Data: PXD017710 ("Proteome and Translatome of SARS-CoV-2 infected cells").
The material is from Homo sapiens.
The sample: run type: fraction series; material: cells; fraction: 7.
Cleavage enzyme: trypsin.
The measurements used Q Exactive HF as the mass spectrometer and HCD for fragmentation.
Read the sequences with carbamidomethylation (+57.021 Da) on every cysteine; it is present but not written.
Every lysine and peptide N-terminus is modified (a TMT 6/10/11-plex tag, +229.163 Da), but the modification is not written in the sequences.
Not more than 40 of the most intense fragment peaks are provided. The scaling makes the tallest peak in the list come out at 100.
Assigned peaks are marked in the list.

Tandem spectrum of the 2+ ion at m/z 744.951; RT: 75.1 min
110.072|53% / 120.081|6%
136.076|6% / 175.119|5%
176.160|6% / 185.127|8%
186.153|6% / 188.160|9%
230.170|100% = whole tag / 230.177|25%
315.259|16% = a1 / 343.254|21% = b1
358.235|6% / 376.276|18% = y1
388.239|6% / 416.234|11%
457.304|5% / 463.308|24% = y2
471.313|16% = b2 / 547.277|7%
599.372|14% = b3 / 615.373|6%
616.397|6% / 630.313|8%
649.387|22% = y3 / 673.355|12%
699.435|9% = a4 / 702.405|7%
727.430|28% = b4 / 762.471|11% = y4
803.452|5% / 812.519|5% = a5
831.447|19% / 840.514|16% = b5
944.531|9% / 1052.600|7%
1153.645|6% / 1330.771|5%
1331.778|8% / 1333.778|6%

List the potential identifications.
  LQQQLWSK | almost certain

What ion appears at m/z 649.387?
m/z 649.387 is labelled y3, which refers to the last 3 residues (WSK), charge 1+.

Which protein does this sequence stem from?
Polyprenol dehydrogenase (DHRSX, Q8N5I4), residues 311 to 318.

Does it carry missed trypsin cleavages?
It has none.

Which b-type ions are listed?
b1, b2, b3, b4 and b5.